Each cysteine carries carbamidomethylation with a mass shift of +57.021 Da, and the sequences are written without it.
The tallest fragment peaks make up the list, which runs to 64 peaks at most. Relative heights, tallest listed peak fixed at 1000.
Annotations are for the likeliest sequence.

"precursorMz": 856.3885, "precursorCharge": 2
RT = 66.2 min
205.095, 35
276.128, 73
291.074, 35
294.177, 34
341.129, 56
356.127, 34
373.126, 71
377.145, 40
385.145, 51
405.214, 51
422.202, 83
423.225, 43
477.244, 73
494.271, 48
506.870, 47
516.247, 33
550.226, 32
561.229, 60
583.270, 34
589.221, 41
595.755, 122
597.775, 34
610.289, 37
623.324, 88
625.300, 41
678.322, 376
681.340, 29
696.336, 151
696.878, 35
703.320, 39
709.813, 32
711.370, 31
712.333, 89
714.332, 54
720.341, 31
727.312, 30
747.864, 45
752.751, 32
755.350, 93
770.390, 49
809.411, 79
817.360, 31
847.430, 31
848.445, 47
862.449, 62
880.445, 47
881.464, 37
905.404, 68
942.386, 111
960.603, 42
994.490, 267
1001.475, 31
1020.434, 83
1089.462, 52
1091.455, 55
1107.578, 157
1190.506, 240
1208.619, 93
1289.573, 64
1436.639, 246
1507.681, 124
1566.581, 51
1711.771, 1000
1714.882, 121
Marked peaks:
205.095 b2
595.755 y10(2+)
623.324 b6
709.813 y12-18(2+)
712.333 y6
770.390 b7
942.386 y8
1089.462 y9
1190.506 y10
1289.573 y11
1436.639 y12
1507.681 y13
1711.771 precursor
Proposed peptides:
1) GFAFVTFDDHDAVDR, probability 99%
Modifications: none
Monoisotopic mass: 1710.7638 Da
Precursor mass error: -0.8 ppm
Explained intensity: 41%
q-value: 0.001
Precursor neutral mass: 1710.762 Da
Order taken from the database: G1-F2, H10-R15

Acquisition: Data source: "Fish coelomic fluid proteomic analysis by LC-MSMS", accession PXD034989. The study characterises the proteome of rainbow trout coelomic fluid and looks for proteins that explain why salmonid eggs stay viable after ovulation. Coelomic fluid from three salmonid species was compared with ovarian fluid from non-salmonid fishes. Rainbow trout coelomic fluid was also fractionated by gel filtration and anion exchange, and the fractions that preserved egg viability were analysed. The protease here was trypsin. Acquisition was done on timsTOF Pro.